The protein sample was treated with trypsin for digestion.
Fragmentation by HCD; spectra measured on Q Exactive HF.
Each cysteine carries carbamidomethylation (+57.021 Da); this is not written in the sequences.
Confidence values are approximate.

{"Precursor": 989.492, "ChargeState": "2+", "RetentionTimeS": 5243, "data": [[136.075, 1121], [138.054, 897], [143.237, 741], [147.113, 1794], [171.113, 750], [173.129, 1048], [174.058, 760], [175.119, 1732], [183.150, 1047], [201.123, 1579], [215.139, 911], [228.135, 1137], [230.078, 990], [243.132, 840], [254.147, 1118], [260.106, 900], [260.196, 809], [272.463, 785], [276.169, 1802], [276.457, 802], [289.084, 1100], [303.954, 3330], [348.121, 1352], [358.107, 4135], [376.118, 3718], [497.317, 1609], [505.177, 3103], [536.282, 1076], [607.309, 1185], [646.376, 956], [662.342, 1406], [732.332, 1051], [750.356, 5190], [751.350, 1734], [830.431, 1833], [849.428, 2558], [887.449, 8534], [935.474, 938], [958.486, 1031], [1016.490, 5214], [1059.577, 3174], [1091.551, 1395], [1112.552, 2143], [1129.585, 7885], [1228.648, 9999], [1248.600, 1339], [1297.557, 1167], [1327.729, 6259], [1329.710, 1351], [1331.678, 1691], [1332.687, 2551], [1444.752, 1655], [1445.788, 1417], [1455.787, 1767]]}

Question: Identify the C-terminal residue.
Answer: Residue: arginine (R).

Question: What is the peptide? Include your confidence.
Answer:
1. (ac)-MDSFKVVLEGPAPWGFR | very likely, 90%

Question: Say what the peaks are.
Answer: b1 (174.058), y1 (175.119), internal LE-CO (215.139), internal LE (243.132), internal FK (276.169), b2 (289.084), a3 (348.121), b3-H2O (358.107), b3 (376.118), b4-H2O (505.177), y5 (662.342), b6-H2O (732.332), b6 (750.356), y7 (830.431), b7 (849.428), y8 (887.449), y9 (1016.490), b9 (1091.551), y10-NH3 (1112.552), y10 (1129.585), y11 (1228.648), y12 (1327.729), y13 (1455.787)

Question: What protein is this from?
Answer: PDZ and LIM domain protein 7 (Pdlim7, Q3TJD7), residues 1 to 17.

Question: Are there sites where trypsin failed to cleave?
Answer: Count: 1. Location: after K5.

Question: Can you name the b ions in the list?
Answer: b1, b2, b3, b6, b7 and b9.